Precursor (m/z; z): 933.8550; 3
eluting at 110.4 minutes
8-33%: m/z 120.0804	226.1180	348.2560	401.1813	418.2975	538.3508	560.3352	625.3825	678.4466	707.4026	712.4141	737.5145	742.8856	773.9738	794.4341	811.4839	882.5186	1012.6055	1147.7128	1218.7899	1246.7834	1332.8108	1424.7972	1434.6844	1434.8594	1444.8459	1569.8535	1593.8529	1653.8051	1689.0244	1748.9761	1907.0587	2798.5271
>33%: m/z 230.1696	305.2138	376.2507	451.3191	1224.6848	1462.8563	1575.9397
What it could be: {"(+304.21)-APSFSVSAPQVSIPDVNVNLK(+304.21) and a sodium ion in place of a proton (+21.982 Da), position not fixed by the fragments": "probable, 90%"}
From protein: AHNAK nucleoprotein (Ahnak, E9Q616)
Residues: 4964-4984
Measured neutral mass: 2798.543 Da
Fragment matches: {"120.08": "imm. F", "305.21": "whole tag", "348.26": "a1", "376.25": "b1", "451.32": "y1", "560.34": "b3", "678.45": "y3", "707.40": "b4", "794.43": "b5", "1224.68": "y8", "1424.80": "y10", "1748.98": "y13", "1907.06": "y15"}

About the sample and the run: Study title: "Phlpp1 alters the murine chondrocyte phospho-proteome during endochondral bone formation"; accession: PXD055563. This one is from Mus musculus. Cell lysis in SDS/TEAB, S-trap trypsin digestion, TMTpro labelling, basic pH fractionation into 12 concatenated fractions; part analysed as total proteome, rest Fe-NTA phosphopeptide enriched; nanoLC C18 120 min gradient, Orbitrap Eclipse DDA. Recorded for this sample: material: chondrocytes; extract: total protein (unenriched); fraction: 12. Proteolysis was carried out with trypsin.